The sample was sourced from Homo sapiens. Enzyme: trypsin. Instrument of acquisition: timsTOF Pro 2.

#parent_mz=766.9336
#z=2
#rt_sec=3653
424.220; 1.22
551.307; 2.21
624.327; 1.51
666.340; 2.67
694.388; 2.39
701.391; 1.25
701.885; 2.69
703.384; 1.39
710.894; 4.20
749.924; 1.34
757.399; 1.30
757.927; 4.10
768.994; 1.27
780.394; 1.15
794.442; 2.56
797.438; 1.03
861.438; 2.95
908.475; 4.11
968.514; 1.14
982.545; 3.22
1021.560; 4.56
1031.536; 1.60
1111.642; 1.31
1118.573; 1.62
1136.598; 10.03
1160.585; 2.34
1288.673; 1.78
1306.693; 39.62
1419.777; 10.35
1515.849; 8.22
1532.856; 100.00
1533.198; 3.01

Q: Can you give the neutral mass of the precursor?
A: From (m/z − 1.00728) × 2 we get 1531.853 Da.

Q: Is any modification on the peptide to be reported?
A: No, none.

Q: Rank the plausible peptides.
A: IIGIDLNKDKFEK
Confidence: near certain, 99%

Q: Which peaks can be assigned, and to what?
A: y4 (551.307), y5 (666.340), y12-H2O²⁺ (701.391), y12-NH3²⁺ (701.885), prec-H2O²⁺ (757.927), y6 (794.442), y7 (908.475), b9 (982.545), y8 (1021.560), y9-H2O (1118.573), y9 (1136.598), y11-H2O (1288.673), y11 (1306.693), y12 (1419.777), prec (1532.856)

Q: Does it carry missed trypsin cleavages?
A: n = 2; after K8 and K10.

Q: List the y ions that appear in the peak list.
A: y4, y5, y6, y7, y8, y9, y11 and y12.

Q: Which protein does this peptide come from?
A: All-trans-retinol dehydrogenase [NAD(+)] ADH7 (ADH7, P40394), residues 231 to 243.